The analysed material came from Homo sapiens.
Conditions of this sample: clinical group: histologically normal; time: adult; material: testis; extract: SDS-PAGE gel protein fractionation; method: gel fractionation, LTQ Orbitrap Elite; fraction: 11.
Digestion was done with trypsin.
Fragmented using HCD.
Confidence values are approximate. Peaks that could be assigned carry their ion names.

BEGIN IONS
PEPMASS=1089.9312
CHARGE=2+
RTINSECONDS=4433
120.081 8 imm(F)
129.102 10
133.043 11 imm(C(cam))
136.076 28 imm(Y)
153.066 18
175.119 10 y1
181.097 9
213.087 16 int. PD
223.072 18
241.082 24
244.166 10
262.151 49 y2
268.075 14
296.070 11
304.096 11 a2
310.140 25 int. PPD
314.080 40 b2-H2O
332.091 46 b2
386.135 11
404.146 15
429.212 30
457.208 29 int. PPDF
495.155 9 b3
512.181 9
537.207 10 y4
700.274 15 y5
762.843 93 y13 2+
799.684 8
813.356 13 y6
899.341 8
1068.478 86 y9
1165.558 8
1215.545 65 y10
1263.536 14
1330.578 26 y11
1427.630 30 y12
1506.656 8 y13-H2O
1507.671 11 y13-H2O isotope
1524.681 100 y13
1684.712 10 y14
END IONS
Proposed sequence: [Acetyl]-EC[Carbamidomethyl]YC[Carbamidomethyl]PPDFPSALYC[Carbamidomethyl]DSR
ID confidence: 0.99
Elemental formula: C93H131N23O32S3
Mass error: -0.6 ppm
Matched intensity: 78%
Bonds covered: 12 of 16
Source protein: Prolargin (PRELP, P51888)